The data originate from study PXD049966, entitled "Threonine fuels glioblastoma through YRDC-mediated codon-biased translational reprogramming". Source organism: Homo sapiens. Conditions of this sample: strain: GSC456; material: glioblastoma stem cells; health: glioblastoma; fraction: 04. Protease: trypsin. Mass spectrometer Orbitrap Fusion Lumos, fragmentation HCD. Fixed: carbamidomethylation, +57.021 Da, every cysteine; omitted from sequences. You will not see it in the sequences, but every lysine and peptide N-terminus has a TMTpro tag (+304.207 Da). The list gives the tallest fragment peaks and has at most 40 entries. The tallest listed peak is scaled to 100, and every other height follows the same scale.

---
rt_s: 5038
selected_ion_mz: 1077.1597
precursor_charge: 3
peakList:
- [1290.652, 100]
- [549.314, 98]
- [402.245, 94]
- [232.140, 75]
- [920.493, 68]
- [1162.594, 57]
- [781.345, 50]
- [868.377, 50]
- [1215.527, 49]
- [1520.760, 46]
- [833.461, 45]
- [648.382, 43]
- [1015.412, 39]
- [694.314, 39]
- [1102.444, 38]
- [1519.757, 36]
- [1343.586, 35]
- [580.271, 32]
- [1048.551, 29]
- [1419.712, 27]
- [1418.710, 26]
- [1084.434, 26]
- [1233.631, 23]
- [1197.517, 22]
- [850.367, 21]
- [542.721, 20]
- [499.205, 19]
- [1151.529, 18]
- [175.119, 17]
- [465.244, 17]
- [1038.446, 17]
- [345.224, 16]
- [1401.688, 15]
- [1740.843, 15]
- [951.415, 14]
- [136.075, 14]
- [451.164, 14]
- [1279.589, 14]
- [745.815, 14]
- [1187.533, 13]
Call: CDNSSM(+15.99)SLQM(+15.99)GYTQGANQSGQVFGLGR (near certain)
PTMs: oxidation on M6 and oxidation on M10 | Formula: C125[13C]7H210N38[15N]2O48S3 | Explained intensity: 94% | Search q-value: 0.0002 | Source protein: Calponin-2 (CNN2, Q99439) | Protein positions: 240-266 | Taxon: Homo sapiens | Residues the ladder does not order: M10-Y12, G20-Q21
Fragment matches: y13 (1290.652) | y5 (549.314) | y4 (402.245) | y2 (232.140) | y9 (920.493) | y11 (1162.594) | b4 (781.345) | b5 (868.377) | b8 (1215.527) | y15 13C (1520.760) | y8 (833.461) | y6 (648.382) | b6 (1015.412) | b3 (694.314) | b7 (1102.444) | y15 (1519.757) | b9 (1343.586) | b2 (580.271) | y10 (1048.551) | y14 13C (1419.712) | y14 (1418.710) | b7-H2O (1084.434) | y12 (1233.631) | b8-H2O (1197.517) | b5-H2O (850.367) | b8-CH4SO (1151.529) | y1 (175.119) | b1 (465.244) | b7-CH4SO (1038.446) | y3 (345.224) | y14-NH3 (1401.688) | b6-CH4SO (951.415) | Imm-Y (136.075) | b9-CH4SO (1279.589) | a8 (1187.533)